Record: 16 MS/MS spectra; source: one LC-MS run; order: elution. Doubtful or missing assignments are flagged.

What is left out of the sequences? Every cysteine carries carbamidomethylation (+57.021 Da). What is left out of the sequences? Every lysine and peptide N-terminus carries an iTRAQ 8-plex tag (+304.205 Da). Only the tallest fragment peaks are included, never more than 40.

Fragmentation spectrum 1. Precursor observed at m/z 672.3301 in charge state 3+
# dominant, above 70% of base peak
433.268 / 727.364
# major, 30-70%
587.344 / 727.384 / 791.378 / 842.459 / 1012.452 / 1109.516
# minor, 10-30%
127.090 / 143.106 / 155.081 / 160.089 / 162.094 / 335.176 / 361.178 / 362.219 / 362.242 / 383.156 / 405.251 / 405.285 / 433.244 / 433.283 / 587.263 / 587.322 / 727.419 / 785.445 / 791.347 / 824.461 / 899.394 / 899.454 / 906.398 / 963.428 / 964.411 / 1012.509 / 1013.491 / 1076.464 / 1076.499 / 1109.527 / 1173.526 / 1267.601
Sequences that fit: not identified

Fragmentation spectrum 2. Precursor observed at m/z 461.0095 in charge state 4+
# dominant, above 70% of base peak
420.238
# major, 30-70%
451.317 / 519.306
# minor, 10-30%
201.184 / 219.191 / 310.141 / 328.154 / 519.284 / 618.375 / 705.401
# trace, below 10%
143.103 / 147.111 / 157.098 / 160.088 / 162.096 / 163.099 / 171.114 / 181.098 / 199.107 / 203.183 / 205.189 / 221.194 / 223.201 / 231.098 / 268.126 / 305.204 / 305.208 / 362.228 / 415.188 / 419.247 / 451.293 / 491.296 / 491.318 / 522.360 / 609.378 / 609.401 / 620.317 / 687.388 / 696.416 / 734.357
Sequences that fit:
1. DVVSPTEISSAK - 0.90
Chemical formula: C66[13C]14H137N19[15N]2O27
Bond coverage: 8 of 11
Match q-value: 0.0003
Protein: Microtubule-associated protein (MAP4, A0ABI8AQJ9)
Assigned peaks: {"171.114": "internal-PT-28", "181.098": "internal-PT-18", "199.107": "internal-PT", "231.098": "internal-TE", "420.238": "b1", "451.317": "y1", "491.318": "a2", "519.306": "b2", "522.360": "y2", "609.378": "y3", "618.375": "b3", "687.388": "b4-18", "696.416": "y4", "705.401": "b4"}

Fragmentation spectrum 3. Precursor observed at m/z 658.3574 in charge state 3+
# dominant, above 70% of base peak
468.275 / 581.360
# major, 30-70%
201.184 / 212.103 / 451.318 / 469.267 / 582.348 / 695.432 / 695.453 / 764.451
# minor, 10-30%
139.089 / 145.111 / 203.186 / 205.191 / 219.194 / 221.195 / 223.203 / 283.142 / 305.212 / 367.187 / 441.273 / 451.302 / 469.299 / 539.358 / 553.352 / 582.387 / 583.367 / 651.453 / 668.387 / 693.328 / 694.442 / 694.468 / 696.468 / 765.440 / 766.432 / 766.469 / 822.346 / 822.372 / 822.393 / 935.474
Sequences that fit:
1. GSEDELCQVSLK - 0.50
Assigned peaks: {"305.212": "whole tag", "451.318": "y1", "693.328": "b4", "822.372": "b5", "935.474": "b6"}

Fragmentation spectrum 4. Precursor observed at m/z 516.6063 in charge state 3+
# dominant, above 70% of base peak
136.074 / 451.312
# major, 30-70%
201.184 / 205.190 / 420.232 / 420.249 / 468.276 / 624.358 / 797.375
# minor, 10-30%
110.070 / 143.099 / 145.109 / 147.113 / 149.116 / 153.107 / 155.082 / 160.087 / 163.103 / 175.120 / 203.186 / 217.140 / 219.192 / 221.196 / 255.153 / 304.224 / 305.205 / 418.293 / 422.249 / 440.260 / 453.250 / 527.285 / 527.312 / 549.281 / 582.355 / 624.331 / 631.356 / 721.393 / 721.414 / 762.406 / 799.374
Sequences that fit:
1. YPFDPPGPPTR - 0.75
Assigned peaks: {"136.074": "immonium Y", "175.120": "y1", "453.250": "y4-17", "468.276": "b1", "527.285": "y5", "624.358": "y6", "721.393": "y7"}

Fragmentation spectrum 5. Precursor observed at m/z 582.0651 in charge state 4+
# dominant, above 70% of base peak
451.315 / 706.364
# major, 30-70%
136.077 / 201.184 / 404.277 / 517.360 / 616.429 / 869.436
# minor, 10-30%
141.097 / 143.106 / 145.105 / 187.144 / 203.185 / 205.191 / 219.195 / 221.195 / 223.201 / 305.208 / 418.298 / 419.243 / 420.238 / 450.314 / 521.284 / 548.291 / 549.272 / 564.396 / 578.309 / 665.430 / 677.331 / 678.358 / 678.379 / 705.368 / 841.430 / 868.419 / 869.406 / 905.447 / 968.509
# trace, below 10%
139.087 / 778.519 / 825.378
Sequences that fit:
1. DEQLDEEVELLQEK - 0.45
Assigned peaks: {"305.208": "whole tag", "420.238": "b1", "451.315": "y1", "521.284": "a2", "549.272": "b2", "677.331": "b3", "905.447": "b5"}

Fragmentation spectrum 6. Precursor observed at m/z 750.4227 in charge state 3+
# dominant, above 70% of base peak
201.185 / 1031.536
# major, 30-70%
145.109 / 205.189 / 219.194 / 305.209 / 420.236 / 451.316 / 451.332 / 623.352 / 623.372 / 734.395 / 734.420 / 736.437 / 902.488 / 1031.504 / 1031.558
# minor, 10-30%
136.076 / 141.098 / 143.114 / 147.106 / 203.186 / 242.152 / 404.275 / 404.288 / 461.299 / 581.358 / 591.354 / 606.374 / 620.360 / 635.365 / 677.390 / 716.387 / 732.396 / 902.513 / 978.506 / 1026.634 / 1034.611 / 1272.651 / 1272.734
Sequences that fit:
1. VSEGGPAEIAGLQIGDK - 0.99
Chemical formula: C84[13C]14H165N25[15N]2O32
Bond coverage: 11 of 16
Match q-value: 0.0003
Protein: PDZ domain-containing protein (TAX1BP3, A0ABI7ZQM7)
Assigned peaks: {"404.275": "b1", "451.316": "y1", "620.360": "b3", "623.372": "y3", "677.390": "b4", "716.387": "b5-18", "734.395": "b5", "736.437": "y4", "902.488": "b7", "1031.536": "b8", "1034.611": "y7", "1272.651": "b11"}

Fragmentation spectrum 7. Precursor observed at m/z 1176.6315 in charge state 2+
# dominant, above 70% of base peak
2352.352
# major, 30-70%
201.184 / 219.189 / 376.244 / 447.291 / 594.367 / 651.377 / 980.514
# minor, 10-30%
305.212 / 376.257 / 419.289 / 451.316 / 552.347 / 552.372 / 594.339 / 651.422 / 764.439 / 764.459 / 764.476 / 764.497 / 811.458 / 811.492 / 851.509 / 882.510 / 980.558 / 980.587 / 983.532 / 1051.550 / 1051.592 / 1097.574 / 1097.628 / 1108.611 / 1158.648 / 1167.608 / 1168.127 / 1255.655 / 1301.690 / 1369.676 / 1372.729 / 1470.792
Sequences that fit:
1. AAFGLSEAGFNTACVTK - 0.99
Chemical formula: C90[13C]14H166N26[15N]2O31S
Bond coverage: 16 of 16
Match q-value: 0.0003
Protein: Succinate dehydrogenase [ubiquinone] flavoprotein subunit, mitochondrial (SDHA, A0ABI7VTC6)
Assigned peaks: {"305.212": "whole tag", "376.244": "b1", "419.289": "a2", "447.291": "b2", "451.316": "y1", "552.372": "y2", "594.367": "b3", "651.377": "b4", "651.422": "y3", "764.459": "b5", "811.458": "y4", "851.509": "b6", "882.510": "y5", "983.532": "y6", "1051.592": "b8", "1097.574": "y7", "1108.611": "b9", "1167.608": "precursor-18^2", "1168.127": "precursor-17^2", "1255.655": "b10", "1301.690": "y9", "1372.729": "y10"}

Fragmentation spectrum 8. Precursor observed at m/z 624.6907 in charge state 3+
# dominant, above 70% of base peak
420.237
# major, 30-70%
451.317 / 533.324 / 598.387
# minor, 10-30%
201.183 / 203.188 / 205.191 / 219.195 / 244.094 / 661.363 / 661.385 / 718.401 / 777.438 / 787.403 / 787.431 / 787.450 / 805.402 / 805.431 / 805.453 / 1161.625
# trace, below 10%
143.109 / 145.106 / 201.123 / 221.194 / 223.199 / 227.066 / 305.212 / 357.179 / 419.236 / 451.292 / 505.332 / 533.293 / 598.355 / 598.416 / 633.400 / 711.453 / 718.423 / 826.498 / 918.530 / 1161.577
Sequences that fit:
1. DIQGSLQDIFK - 0.99
Chemical formula: C70[13C]14H138N20[15N]2O25
Bond coverage: 10 of 10
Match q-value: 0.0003
Protein: Cadherin-13 (CDH13, A0ABI7WFR5)
Assigned peaks: {"201.123": "internal-SL", "244.094": "internal-QD", "305.212": "whole tag", "357.179": "internal-LQD", "420.237": "b1", "451.317": "y1", "505.332": "a2", "533.324": "b2", "598.387": "y2", "661.385": "b3", "718.401": "b4", "777.438": "a5", "787.431": "b5-18", "805.431": "b5", "826.498": "y4", "918.530": "b6", "1161.625": "b8"}

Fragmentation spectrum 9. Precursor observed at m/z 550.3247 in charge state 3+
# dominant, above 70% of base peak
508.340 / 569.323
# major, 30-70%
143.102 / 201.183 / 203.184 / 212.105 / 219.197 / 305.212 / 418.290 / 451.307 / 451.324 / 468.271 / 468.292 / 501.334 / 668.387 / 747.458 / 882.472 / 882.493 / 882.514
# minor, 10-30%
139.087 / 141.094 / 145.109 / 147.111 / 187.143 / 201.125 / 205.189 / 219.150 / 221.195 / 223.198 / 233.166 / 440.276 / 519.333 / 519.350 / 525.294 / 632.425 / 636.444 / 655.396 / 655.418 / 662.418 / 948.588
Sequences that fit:
1. YTVVNLFGK - 0.60
Assigned peaks: {"305.212": "whole tag", "440.276": "a1", "451.324": "y1", "468.271": "b1", "508.340": "y2", "569.323": "b2", "655.418": "y3", "668.387": "b3"}

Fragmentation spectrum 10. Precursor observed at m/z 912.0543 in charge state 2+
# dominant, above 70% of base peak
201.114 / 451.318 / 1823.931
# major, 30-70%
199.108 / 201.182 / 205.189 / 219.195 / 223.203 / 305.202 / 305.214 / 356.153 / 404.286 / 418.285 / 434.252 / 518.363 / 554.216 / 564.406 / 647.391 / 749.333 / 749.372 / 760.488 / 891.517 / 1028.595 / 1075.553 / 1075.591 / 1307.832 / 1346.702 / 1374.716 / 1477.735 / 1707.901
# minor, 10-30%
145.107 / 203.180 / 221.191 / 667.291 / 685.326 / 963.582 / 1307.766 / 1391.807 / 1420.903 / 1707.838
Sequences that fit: unknown

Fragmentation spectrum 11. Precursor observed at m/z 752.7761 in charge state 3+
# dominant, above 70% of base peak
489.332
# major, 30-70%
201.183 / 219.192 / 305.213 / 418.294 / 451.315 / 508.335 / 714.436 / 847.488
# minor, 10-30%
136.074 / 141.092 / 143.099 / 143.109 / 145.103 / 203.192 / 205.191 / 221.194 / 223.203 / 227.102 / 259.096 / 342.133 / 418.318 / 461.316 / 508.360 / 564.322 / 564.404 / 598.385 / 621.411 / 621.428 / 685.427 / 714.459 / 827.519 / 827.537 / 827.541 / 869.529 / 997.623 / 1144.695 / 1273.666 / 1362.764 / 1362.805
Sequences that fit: no confident match

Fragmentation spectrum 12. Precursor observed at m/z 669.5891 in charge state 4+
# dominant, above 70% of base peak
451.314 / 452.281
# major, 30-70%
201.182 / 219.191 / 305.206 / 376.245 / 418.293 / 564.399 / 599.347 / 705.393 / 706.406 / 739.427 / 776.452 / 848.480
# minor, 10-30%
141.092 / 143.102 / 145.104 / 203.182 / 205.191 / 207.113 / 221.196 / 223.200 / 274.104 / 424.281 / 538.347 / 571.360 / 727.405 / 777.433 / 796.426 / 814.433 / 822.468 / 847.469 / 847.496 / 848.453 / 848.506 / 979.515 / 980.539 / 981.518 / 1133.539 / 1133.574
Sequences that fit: unassigned

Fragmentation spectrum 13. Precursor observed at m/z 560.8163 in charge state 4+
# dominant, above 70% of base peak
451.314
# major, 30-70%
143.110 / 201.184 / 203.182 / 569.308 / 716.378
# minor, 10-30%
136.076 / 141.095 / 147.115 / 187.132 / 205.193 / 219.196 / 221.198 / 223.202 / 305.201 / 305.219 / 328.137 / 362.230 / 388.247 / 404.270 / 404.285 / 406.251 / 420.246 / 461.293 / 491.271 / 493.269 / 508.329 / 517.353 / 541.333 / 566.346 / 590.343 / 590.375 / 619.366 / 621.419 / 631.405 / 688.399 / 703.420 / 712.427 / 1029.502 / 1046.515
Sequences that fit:
1. TYFTNNVATLVFNK - 0.90
Chemical formula: C90[13C]14H162N24[15N]2O28
Bond coverage: 4 of 13
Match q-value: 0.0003
Protein: Titin (TTN, A0ABI8A553)
Assigned peaks: {"136.076": "immonium Y", "406.251": "y4^2", "451.314": "y1", "541.333": "a2", "688.399": "a3", "703.420": "y10-18^2", "712.427": "y3", "716.378": "b3"}

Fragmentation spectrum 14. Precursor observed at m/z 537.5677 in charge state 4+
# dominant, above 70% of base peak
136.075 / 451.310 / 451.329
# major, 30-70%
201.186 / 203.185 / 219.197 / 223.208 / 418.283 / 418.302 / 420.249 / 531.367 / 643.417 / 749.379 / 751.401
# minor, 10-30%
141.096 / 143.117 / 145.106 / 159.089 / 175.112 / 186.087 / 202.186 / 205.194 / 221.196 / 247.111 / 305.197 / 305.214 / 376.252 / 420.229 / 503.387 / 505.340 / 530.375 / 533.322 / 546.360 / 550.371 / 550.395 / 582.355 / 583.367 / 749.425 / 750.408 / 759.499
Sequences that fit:
1. LLLDTFEYQGLVK - 0.60
Assigned peaks: {"136.075": "immonium Y", "305.214": "whole tag", "418.302": "b1", "451.310": "y1", "503.387": "a2", "533.322": "precursor-17^4", "550.395": "y2", "759.499": "b4"}

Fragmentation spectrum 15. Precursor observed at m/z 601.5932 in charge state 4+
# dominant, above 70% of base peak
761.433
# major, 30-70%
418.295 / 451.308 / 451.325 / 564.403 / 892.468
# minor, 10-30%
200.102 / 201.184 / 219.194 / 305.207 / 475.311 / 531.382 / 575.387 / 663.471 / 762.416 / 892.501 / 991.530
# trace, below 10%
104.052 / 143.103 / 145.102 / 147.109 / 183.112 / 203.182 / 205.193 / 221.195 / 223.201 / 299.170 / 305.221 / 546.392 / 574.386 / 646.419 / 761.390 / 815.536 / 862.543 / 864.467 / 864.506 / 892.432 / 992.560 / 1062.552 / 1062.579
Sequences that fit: no confident match

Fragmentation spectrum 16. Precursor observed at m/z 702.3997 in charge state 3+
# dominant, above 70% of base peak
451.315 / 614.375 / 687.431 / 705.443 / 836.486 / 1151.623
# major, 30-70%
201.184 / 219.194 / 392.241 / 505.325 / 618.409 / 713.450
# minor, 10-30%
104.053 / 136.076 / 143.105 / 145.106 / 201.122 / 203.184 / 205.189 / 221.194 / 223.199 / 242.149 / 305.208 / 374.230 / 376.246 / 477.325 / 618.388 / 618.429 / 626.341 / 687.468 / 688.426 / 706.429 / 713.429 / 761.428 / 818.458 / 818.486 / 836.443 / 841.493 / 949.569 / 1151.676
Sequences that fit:
1. SLLSMLSDLQVYK - 0.99
Chemical formula: C81[13C]14H161N21[15N]2O27S
Bond coverage: 11 of 12
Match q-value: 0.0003
Protein: Cullin family profile domain-containing protein (CUL4A, A0ABI8A9Y5)
Assigned peaks: {"104.053": "immonium M", "136.076": "immonium Y", "201.122": "internal-LS", "242.149": "internal-LQ", "305.208": "whole tag", "392.241": "b1", "451.315": "y1", "477.325": "a2", "505.325": "b2", "614.375": "y2", "618.409": "b3", "687.431": "b4-18", "705.443": "b4", "713.450": "y3", "818.486": "b5-18", "836.486": "b5", "841.493": "y4", "949.569": "b6", "1151.623": "b8"}

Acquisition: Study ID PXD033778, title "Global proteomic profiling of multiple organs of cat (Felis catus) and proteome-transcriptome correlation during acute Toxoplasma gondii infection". Biological source: Felis catus. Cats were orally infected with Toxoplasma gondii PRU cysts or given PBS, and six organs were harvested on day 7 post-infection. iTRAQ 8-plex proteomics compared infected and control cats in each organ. Sample details: time: 7 days post-infection. Proteolysis: trypsin. The mass spectrometer was TripleTOF 5600.